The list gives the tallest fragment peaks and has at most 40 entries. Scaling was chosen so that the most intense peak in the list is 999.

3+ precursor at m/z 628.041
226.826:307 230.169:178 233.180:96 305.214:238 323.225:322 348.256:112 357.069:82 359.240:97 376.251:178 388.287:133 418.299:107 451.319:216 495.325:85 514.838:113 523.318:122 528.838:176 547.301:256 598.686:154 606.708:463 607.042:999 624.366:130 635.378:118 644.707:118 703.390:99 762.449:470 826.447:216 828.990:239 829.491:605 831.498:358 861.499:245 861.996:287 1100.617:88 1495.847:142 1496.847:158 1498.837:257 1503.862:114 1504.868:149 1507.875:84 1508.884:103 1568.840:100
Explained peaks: {"whole tag": 305.214, "a1": 348.256, "b1": 376.251, "y1": 451.319, "a2": 495.325, "b2": 523.318, "b4^2": 528.838, "prec-CH4SO^3": 606.708, "prec-CH4SO^3 13C": 607.042, "b3": 624.366, "y4-CH4SO": 762.449, "y4": 826.447}
Potential peptides:
1) [TMTpro]-AFTK[TMTpro]PMM[Oxidation]K[TMTpro] (confidence 0.50)
2) [TMTpro]-AFTK[TMTpro]PM[Oxidation]MK[TMTpro] (confidence 0.40)
The doubt is over which residue is modified.
Observed mass: 1881.101 Da

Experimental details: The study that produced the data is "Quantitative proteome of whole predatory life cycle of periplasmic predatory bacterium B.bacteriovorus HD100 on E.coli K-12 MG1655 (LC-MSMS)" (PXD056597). Taxon: Bdellovibrio bacteriovorus HD100. Protein digestion was performed with trypsin. Data were collected on Orbitrap Fusion Lumos.